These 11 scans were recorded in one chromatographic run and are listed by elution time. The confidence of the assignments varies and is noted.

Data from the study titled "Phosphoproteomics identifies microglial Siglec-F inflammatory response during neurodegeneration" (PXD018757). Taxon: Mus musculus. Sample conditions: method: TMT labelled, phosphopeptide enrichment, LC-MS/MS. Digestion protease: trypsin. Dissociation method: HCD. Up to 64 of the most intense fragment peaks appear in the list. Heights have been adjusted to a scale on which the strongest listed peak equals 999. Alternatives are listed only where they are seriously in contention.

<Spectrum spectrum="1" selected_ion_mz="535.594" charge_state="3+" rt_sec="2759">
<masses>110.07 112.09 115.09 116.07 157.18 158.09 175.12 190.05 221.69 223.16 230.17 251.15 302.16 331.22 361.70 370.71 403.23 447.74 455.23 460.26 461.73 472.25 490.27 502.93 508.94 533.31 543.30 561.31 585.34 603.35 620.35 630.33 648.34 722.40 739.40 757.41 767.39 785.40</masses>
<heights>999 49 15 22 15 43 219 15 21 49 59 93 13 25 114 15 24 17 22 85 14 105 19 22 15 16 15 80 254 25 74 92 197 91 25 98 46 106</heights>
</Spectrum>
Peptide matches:
  (+229.16)-TETSHHLS(+79.97)LDR (confidence 99%)
Mods: a TMT 6/10/11-plex tag on the N-terminus and phosphorylation on S8
Bonds covered: 8 of 10
Annotated peaks: 110.07 imm H; 112.09 imm R-NH3; 158.09 y1-NH3; 175.12 y1; 223.16 internal-HL-CO; 230.17 tag ion; 251.15 internal-HL; 331.22 b1; 361.70 y6-H3PO4++; 403.23 y3; 460.26 b2; 461.73 b6++; 472.25 y4-H3PO4; 502.93 precursor-H3PO4+++; 533.31 a3; 543.30 b3-H2O; 561.31 b3; 585.34 y5-H3PO4; 620.35 a4; 630.33 b4-H2O; 648.34 b4; 722.40 y6-H3PO4; 757.41 a5; 767.39 b5-H2O; 785.40 b5

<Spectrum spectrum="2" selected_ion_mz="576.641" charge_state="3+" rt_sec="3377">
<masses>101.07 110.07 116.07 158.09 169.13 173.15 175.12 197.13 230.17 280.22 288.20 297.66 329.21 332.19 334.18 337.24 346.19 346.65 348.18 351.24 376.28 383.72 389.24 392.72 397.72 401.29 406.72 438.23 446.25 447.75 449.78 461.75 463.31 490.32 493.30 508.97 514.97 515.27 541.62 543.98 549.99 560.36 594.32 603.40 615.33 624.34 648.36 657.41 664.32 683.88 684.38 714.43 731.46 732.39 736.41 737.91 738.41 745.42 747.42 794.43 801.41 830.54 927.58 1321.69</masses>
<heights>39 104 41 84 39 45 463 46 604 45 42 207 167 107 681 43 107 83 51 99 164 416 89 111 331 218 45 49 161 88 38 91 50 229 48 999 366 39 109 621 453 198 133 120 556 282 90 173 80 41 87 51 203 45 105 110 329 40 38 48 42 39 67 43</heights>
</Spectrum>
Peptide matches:
  (+229.16)-K(+229.16)NQS(+79.97)SEDILR (confidence 99%)
Mods: a TMT 6/10/11-plex tag on the N-terminus, a TMT 6/10/11-plex tag on K1 and phosphorylation on S4
Bonds covered: 5 of 9
Annotated peaks: 101.07 imm Q; 158.09 y1-NH3; 175.12 y1; 230.17 tag ion; 288.20 y2; 351.24 b2++; 401.29 y3; 449.78 b4-H3PO4++; 493.30 b5-H3PO4++; 543.98 precursor-H3PO4+++; 615.33 b7-H3PO4++; 664.32 b7++; 732.39 y6; 801.41 y7-H3PO4

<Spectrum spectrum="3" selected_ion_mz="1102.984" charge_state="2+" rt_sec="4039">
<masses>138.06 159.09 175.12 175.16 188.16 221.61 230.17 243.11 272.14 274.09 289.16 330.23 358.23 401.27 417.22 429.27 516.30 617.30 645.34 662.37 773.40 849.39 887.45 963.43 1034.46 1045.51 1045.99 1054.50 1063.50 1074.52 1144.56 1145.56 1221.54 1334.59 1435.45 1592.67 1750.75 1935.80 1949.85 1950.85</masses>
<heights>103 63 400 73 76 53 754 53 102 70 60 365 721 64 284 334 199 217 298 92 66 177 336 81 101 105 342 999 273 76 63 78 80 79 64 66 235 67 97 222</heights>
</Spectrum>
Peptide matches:
  (+229.16)-QASEQNWANYS(+79.97)AEQNR (confidence 99%)
Mods: a TMT 6/10/11-plex tag on the N-terminus and phosphorylation on S11
Bonds covered: 11 of 15
Annotated peaks: 159.09 imm W; 175.12 y1; 230.17 tag ion; 243.11 internal-QN; 272.14 y2-NH3; 289.16 y2; 330.23 a1; 358.23 b1; 401.27 a2; 417.22 y3; 429.27 b2; 516.30 b3; 617.30 y5; 645.34 b4; 773.40 b5; 849.39 y7-H3PO4; 887.45 b6; 963.43 y8-H3PO4; 1034.46 y9-H3PO4; 1144.56 b8; 1145.56 b8 13C; 1334.59 y11-H3PO4

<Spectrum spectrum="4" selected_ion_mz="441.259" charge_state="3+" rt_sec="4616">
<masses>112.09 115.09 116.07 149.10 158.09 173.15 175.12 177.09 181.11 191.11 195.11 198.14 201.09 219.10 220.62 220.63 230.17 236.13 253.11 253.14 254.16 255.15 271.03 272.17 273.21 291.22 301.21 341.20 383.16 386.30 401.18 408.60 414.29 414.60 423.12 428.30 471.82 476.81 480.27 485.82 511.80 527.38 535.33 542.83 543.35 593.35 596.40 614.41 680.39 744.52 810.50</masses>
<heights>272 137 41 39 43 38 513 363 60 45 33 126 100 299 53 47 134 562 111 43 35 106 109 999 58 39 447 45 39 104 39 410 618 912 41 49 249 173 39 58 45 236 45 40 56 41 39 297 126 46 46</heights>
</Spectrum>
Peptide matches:
  (+229.16)-ALLSLRS(+79.97)PR (confidence 99%)
Mods: a TMT 6/10/11-plex tag on the N-terminus and phosphorylation on S7
Bonds covered: 6 of 8
Annotated peaks: 112.09 imm R-NH3; 158.09 y1-NH3; 175.12 y1; 230.17 tag ion; 254.16 y2-H2O; 255.15 y2-NH3; 272.17 y2; 273.21 a1; 301.21 b1; 341.20 y3-H3PO4; 386.30 a2; 408.60 precursor-H3PO4+++; 414.29 b2; 476.81 b7-H3PO4++; 527.38 b3; 596.40 b4-H2O; 614.41 b4; 810.50 y7-H3PO4

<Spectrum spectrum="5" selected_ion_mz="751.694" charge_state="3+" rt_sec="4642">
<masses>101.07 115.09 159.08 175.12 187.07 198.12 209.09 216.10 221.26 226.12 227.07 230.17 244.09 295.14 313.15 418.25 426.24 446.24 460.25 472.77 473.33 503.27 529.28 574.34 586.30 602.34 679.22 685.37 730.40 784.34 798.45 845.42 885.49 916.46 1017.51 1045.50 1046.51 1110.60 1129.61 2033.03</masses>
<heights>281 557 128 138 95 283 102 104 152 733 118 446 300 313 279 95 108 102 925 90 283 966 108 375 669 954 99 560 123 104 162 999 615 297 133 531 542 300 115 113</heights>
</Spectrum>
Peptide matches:
  (+229.16)-SEGVQDAEPQSLVGS(+79.97)PSTR (confidence 99%)
Mods: a TMT 6/10/11-plex tag on the N-terminus and phosphorylation on S15
Bonds covered: 9 of 18
Annotated peaks: 101.07 imm Q; 159.08 internal-EG-CO; 175.12 y1; 187.07 internal-EG; 198.12 internal-PQ-CO; 216.10 internal-QS; 226.12 internal-PQ; 230.17 tag ion; 244.09 internal-QD; 295.14 internal-PQS-H2O; 313.15 internal-PQS; 418.25 a2; 426.24 internal-PQSL; 446.24 b2; 460.25 y4; 503.27 b3; 529.28 y5-H3PO4; 574.34 a4; 586.30 y6-H3PO4; 602.34 b4; 685.37 y7-H3PO4; 730.40 b5; 798.45 y8-H3PO4; 845.42 b6; 885.49 y9-H3PO4; 916.46 b7; 1017.51 a8; 1045.50 b8; 1046.51 b8 13C; 1110.60 y11-H3PO4

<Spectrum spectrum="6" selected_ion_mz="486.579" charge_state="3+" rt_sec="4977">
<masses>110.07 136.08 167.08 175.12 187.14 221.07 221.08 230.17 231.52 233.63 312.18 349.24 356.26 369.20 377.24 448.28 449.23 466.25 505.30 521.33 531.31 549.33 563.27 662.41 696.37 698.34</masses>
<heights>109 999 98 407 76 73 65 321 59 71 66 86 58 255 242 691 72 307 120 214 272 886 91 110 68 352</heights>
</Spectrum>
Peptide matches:
  (+229.16)-FATLYS(+79.97)PGHR (confidence 99%)
Mods: a TMT 6/10/11-plex tag on the N-terminus and phosphorylation on S6
Bonds covered: 8 of 9
Annotated peaks: 110.07 imm H; 136.08 imm Y; 175.12 y1; 230.17 tag ion; 233.63 y4++; 312.18 y2; 349.24 a1; 369.20 y3; 377.24 b1; 448.28 b2; 449.23 y4-NH3; 466.25 y4; 521.33 a3; 531.31 b3-H2O; 549.33 b3; 662.41 b4; 698.34 y6-H3PO4

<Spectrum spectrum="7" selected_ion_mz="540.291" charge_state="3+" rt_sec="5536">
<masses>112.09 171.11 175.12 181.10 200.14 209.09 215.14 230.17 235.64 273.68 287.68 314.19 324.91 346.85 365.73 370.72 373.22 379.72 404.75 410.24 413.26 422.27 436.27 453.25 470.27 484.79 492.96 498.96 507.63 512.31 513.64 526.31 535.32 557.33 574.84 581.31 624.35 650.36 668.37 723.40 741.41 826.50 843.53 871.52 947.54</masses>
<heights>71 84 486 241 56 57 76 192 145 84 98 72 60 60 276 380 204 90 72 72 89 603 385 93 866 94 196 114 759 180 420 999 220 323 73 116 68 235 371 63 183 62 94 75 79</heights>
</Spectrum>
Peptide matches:
  (+229.16)-SRTPSLPT(+79.97)PPTR (confidence 85%)
  (+229.16)-SRTPS(+79.97)LPTPPTR (confidence 10%)
Too few site-determining ions to place the modification firmly.
Mods: a TMT 6/10/11-plex tag on the N-terminus and phosphorylation on T8
Bonds covered: 7 of 11
Annotated peaks (first sequence): 112.09 imm R-NH3; 175.12 y1; 230.17 tag ion; 235.64 y4++; 287.68 b3++; 370.72 b5-H2O++; 373.22 y3; 379.72 b5++; 436.27 b6++; 453.25 y4-NH3; 470.27 y4; 484.79 b7++; 507.63 precursor-H3PO4+++; 526.31 b8-H3PO4++; 557.33 b3-NH3; 574.84 b9-H3PO4++; 650.36 y6-H3PO4; 741.41 b5-NH3; 843.53 a6; 871.52 b6; 947.54 y9-H3PO4

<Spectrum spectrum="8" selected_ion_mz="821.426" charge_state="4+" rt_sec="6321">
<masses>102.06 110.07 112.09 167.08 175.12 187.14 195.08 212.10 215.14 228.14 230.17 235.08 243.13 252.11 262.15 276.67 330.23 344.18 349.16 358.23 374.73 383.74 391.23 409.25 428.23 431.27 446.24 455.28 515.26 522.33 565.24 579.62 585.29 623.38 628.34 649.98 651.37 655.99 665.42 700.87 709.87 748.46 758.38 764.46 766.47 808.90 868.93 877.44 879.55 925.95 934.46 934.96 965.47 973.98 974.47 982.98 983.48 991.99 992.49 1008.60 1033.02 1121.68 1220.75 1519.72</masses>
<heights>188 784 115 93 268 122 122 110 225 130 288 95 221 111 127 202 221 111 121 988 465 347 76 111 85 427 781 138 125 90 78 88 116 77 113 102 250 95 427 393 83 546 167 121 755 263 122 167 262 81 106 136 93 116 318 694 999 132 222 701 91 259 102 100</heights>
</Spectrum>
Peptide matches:
  (+229.16)-QPPLTLELVPNHTDSLNSSQRLS(+79.97)PSSR (confidence 95%)
Mods: a TMT 6/10/11-plex tag on the N-terminus and phosphorylation on S23
Bonds covered: 11 of 26
Annotated peaks: 102.06 imm E; 110.07 imm H; 112.09 imm R-NH3; 175.12 y1; 187.14 internal-LT-CO; 212.10 internal-PN; 215.14 internal-LT; 230.17 tag ion; 243.13 internal-LE; 252.11 internal-NH; 262.15 y2; 330.23 a1; 344.18 internal-TLE; 349.16 internal-PNH; 358.23 b1; 409.25 internal-PPLT; 428.23 y4-H2O; 446.24 y4; 455.28 b2; 515.26 y5-H3PO4; 522.33 internal-PPLTL; 565.24 internal-PNHTD; 628.34 y6-H3PO4; 651.37 internal-PPLTLE; 665.42 b4; 700.87 y13-H3PO4++; 748.46 b5-H2O; 758.38 y14-H3PO4++; 766.47 b5; 808.90 y15-H3PO4++; 877.44 y16-H3PO4++; 879.55 b6; 934.46 y17-H3PO4++; 934.96 y17-H3PO4++ 13C; 982.98 y18-H3PO4++; 983.48 y18-H3PO4++ 13C; 1008.60 b7; 1121.68 b8; 1220.75 b9

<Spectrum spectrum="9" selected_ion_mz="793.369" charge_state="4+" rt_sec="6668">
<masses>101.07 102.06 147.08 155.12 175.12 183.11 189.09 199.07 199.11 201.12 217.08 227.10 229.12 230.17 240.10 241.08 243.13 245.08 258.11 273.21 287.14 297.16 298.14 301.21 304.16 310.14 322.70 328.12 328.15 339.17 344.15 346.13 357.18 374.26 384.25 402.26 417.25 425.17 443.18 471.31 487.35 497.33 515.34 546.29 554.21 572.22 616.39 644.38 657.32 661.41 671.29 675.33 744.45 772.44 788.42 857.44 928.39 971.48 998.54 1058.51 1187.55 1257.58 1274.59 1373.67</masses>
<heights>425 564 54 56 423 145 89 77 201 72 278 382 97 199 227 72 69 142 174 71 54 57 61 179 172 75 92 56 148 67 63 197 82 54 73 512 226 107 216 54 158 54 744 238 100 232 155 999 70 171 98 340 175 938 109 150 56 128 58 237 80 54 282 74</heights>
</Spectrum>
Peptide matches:
  (+229.16)-ATLEQPETDEVEQVSESNS(+79.97)IEELER (confidence 99%)
Mods: a TMT 6/10/11-plex tag on the N-terminus and phosphorylation on S19
Bonds covered: 12 of 24
Annotated peaks: 101.07 imm Q; 102.06 imm E; 175.12 y1; 189.09 internal-TD-CO; 199.07 internal-TD-H2O; 199.11 internal-PE-CO; 201.12 internal-EV-CO; 217.08 internal-TD; 227.10 internal-PE; 229.12 internal-EV; 230.17 tag ion; 240.10 internal-EQ-H2O; 243.13 internal-LE; 245.08 internal-DE; 258.11 internal-EQ; 273.21 a1; 287.14 y2-NH3; 301.21 b1; 304.16 y2; 310.14 internal-PET-H2O; 328.12 internal-ETD-H2O; 328.15 internal-PET; 339.17 internal-VEQ-H2O; 344.15 internal-DEV; 346.13 internal-ETD; 357.18 internal-VEQ; 374.26 a2; 384.25 b2-H2O; 402.26 b2; 417.25 y3; 443.18 internal-PETD; 487.35 a3; 497.33 b3-H2O; 515.34 b3; 546.29 y4; 572.22 internal-PETDE; 616.39 a4; 644.38 b4; 657.32 y5-H2O; 671.29 internal-PETDEV; 675.33 y5; 744.45 a5; 772.44 b5; 788.42 y6; 857.44 y7-H3PO4; 971.48 y8-H3PO4; 998.54 b7; 1058.51 y9-H3PO4; 1187.55 y10-H3PO4; 1274.59 y11-H3PO4

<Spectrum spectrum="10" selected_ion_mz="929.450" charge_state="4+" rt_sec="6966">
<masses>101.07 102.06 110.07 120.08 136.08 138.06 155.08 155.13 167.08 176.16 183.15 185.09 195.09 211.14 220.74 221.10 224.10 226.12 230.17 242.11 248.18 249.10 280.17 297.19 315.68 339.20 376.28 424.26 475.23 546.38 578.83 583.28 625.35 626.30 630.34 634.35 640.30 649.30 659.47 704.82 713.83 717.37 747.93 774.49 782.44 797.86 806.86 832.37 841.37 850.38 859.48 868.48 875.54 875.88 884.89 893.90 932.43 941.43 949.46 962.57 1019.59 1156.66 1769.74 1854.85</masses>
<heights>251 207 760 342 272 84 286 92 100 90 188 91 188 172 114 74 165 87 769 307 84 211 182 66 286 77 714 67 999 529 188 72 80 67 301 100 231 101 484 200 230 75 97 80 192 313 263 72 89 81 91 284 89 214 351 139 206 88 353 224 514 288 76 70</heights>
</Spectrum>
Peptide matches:
  (+229.16)-REDGFDFS(+79.97)NEADSSIPGSPIQHGSTDLGIK(+229.16) (confidence 75%)
  (+229.16)-REDGFDFSNEADSS(+79.97)IPGSPIQHGSTDLGIK(+229.16) (confidence 10%)
  (+229.16)-REDGFDFSNEADS(+79.97)SIPGSPIQHGSTDLGIK(+229.16) (confidence 10%)
Too few site-determining ions to place the modification firmly.
Annotated peaks (first sequence): 101.07 imm Q; 102.06 imm E; 110.07 imm H; 120.08 imm F; 155.08 internal-PG; 167.08 internal-SP-H2O; 183.15 internal-IP-CO; 185.09 internal-SP; 195.09 internal-HG; 211.14 internal-IP; 224.10 internal-PGS-H2O; 230.17 tag ion; 242.11 internal-PGS; 315.68 b3++; 339.20 internal-PIQ; 376.28 y1; 475.23 b6++; 546.38 y3; 578.83 y9++; 583.28 b8-H3PO4++; 630.34 b3; 634.35 y10-NH3++; 640.30 b9-H3PO4++; 659.47 y4; 704.82 b10-H3PO4++; 747.93 y12++; 774.49 y5; 782.44 y13-H2O++; 797.86 b12-H3PO4++; 841.37 b13-H3PO4++; 859.48 y15-H2O++; 868.48 y15++; 875.54 y6; 884.89 b14-H3PO4++; 932.43 b6-NH3; 941.43 b15-H3PO4++; 949.46 b6; 962.57 y7; 1019.59 y8; 1156.66 y9

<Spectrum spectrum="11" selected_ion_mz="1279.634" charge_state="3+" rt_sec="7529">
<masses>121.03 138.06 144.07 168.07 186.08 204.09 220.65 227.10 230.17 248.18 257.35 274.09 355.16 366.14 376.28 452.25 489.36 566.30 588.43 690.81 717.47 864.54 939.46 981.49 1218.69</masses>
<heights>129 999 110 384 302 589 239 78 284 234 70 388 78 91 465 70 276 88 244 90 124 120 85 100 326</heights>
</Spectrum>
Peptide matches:
  (+229.16)-RC(+57.02)SVTSVESTVSS(+79.97)GTQTAIQDDPEQFEVIK(+229.16) (confidence 10%)
  (+229.16)-RC(+57.02)SVTSVESTVS(+79.97)SGTQTAIQDDPEQFEVIK(+229.16) (confidence 10%)
  (+229.16)-RC(+57.02)SVTSVES(+79.97)TVSSGTQTAIQDDPEQFEVIK(+229.16) (confidence 10%)
  (+229.16)-RC(+57.02)SVTS(+79.97)VESTVSSGTQTAIQDDPEQFEVIK(+229.16) (confidence 5%)
Too few site-determining ions to place the modification firmly.
Annotated peaks (first sequence): 230.17 tag ion; 355.16 internal-PEQ; 376.28 y1; 489.36 y2; 588.43 y3; 717.47 y4; 864.54 y5; 939.46 b16-H3PO4++; 1218.69 y8